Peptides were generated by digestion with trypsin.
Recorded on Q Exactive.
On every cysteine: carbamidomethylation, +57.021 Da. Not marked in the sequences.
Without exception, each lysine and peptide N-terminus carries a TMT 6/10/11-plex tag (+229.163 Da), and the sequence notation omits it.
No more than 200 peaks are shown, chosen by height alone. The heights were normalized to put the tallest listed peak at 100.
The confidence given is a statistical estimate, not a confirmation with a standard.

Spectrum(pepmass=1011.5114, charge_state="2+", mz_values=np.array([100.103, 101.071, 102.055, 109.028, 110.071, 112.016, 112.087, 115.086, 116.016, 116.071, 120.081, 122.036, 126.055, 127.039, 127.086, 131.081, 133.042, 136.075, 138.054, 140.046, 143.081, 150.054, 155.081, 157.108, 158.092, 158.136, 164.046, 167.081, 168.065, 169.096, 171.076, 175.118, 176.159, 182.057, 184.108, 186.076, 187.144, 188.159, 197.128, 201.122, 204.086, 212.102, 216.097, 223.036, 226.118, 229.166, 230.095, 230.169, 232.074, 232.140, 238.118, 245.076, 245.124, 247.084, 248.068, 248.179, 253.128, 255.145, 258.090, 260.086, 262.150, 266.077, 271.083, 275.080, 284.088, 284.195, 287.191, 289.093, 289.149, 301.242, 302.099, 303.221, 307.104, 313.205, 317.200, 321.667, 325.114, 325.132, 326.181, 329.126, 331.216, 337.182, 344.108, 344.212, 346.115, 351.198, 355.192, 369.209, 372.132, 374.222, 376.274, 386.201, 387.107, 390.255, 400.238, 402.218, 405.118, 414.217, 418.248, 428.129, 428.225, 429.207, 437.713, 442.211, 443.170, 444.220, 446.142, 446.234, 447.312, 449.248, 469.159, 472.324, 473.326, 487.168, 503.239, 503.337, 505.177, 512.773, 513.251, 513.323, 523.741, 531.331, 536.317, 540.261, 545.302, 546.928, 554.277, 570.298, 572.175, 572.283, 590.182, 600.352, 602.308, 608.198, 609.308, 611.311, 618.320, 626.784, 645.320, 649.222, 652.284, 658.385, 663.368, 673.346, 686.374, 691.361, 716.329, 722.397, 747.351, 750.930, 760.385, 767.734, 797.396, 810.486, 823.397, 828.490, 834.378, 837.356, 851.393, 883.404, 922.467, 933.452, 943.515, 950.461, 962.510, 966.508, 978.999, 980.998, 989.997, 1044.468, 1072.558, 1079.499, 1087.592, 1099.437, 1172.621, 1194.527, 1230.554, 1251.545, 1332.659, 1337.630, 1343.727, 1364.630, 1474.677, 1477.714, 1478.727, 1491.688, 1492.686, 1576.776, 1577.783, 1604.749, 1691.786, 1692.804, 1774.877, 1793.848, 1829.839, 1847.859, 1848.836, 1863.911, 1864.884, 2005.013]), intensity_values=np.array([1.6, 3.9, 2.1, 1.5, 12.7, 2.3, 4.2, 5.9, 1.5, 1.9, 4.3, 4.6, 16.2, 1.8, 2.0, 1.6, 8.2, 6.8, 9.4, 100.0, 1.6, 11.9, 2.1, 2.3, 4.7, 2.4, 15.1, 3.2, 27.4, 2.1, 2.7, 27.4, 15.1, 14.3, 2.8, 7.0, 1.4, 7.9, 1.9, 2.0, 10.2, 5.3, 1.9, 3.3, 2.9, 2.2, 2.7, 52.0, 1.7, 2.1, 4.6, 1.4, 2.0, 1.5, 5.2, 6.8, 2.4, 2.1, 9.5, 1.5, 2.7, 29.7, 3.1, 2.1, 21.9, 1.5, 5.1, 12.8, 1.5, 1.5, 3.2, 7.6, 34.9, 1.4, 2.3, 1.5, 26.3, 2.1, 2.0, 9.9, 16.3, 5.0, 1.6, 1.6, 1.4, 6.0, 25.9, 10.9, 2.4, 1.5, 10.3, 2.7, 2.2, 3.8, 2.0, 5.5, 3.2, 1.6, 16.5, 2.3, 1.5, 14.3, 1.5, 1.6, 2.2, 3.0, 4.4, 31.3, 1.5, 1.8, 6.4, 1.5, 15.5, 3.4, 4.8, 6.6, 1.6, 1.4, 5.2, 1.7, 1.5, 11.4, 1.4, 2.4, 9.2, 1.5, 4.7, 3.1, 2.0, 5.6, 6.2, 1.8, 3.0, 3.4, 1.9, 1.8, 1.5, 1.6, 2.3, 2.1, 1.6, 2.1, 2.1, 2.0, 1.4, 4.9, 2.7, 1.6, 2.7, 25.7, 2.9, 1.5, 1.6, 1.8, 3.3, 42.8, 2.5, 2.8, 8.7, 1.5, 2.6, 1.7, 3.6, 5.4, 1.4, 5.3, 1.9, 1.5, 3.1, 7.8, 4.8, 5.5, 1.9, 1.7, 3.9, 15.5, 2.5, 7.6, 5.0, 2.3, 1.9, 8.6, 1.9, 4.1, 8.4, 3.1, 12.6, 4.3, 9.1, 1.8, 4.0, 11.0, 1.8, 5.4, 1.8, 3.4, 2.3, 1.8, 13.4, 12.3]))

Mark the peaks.
E immonium (102.06) | R-NH3 immonium (112.09) | C(cam) immonium (133.04) | y1-H2O (157.11) | y1-NH3 (158.09) | y1 (175.12) | intact tag (230.17) | y2-NH3 (245.12) | y2 (262.15) | internal EDG-H2O (284.09) | internal GLI (284.20) | internal EDG (302.10) | a1 (303.22) | b1 (331.22) | a2 (390.26) | b2-H2O (400.24) | b2 (418.25) | y4-H2O (428.23) | y4-NH3 (429.21) | y4 (446.23) | a3 (503.34) | b3-H2O (513.32) | b3 (531.33) | y5 (545.30) | y6 (658.39) | a4 (663.37) | b4-H2O (673.35) | b4 (691.36) | y8-H2O (810.49) | a5 (823.40) | y8 (828.49) | b5 (851.39) | a6 (922.47) | y9 (943.52) | b6 (950.46) | y10 (1072.56) | b7 (1079.50) | b8 (1194.53) | b9 (1251.55) | b10 (1364.63) | b11 (1477.71) | y13 (1491.69) | b12 (1576.78) | y15 (1691.79)

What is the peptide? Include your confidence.
TSICCVEDGLIVPSSR
How sure: 99%

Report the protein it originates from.
Actin-related protein 8 (NEMVEDRAFT_v1g84908, A7RKL9), residues 252 to 267.

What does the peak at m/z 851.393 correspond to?
The identity of the m/z 851.393 peak is b5: the first 5 residues (TSICC), charge 1+.